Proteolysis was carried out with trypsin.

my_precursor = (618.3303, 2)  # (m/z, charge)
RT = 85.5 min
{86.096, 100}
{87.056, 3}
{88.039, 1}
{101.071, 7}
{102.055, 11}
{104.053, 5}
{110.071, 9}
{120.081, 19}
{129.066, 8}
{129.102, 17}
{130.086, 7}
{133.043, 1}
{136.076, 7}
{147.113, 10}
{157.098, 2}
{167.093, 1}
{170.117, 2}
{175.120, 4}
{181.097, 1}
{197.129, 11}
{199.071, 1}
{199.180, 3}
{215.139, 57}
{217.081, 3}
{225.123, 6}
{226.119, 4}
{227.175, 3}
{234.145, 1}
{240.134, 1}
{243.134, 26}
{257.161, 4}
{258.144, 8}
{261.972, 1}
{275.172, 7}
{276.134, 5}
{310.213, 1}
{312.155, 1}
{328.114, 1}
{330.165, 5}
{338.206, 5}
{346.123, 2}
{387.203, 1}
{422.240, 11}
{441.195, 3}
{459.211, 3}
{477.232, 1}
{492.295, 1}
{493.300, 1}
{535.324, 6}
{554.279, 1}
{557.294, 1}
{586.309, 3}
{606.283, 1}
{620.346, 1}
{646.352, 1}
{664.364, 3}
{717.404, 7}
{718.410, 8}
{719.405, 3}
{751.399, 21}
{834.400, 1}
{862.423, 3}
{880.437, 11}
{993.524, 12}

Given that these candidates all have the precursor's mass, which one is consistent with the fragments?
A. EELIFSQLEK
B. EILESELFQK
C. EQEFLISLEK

B, sequence EILESELFQK. Matches (b and y ions) = 2 for A, 9 for B and 1 for C.

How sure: 99%
Fragment annotation:
mz,ion
86.096,imm(L/I)
101.071,imm(Q)
102.055,a1
120.081,imm(F)
129.102,y1-H2O
130.086,y1-NH3
147.113,y1
199.071,internal-ES-H2O
199.180,internal-IL-CO
215.139,a2
217.081,internal-ES
225.123,b2-H2O
227.175,internal-IL
243.134,b2
257.161,y2-H2O
258.144,y2-NH3
275.172,y2
276.134,internal-FQ
312.155,internal-LES-H2O
328.114,internal-ESE-H2O
330.165,internal-LES
338.206,b3-H2O
346.123,internal-ESE
422.240,y3
459.211,internal-LESE
477.232,internal-SELF
535.324,y4
554.279,b5-H2O
646.352,y5-H2O
664.364,y5
751.399,y6
862.423,y7-H2O
880.437,y7
993.524,y8